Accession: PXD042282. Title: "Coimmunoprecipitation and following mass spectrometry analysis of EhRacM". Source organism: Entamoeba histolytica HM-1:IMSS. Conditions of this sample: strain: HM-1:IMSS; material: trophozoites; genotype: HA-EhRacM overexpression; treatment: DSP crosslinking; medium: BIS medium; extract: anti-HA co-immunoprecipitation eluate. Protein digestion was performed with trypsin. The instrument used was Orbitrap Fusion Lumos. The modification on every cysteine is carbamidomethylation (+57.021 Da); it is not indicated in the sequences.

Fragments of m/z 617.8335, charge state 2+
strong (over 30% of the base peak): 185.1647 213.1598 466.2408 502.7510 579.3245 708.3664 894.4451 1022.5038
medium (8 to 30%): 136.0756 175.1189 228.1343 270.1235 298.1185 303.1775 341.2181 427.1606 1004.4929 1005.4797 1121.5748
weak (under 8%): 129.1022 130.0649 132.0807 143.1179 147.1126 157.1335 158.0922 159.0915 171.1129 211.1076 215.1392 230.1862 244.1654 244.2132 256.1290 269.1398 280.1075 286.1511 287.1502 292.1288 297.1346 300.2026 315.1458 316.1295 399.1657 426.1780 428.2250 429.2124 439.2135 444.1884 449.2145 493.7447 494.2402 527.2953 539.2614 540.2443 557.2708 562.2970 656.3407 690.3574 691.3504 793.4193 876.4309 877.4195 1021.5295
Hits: {"LVQWELYQR": "99%"}
Formula: C58H87N15O15; Matched intensity: 87%; Neutral mass: 1233.652 Da
Fragment ions: {"136.0756": "Imm-Y", "158.0922": "y(1)-NH3", "159.0915": "Imm-W", "175.1189": "y(1)", "185.1647": "a(2)", "213.1598": "b(2)", "228.1343": "int(VQ)", "286.1511": "y(2)-NH3", "287.1502": "int(QW-CO)", "292.1288": "int(YQ)", "298.1185": "int(WE-H2O)", "303.1775": "y(2)", "315.1458": "int(QW)", "316.1295": "int(WE)", "341.2181": "b(3)", "426.1780": "int(QWE-H2O)", "429.2124": "int(WEL)", "439.2135": "y(6)-NH3 2+", "444.1884": "int(QWE)", "449.2145": "y(3)-NH3", "466.2408": "y(3)", "502.7510": "y(7)-H2O 2+", "527.2953": "b(4)", "557.2708": "int(QWEL)", "562.2970": "y(4)-NH3", "579.3245": "y(4)", "656.3407": "b(5)", "690.3574": "y(5)-H2O", "708.3664": "y(5)", "876.4309": "y(6)-H2O", "877.4195": "y(6)-NH3", "894.4451": "y(6)", "1004.4929": "y(7)-H2O", "1005.4797": "y(7)-NH3", "1022.5038": "y(7)", "1121.5748": "y(8)"}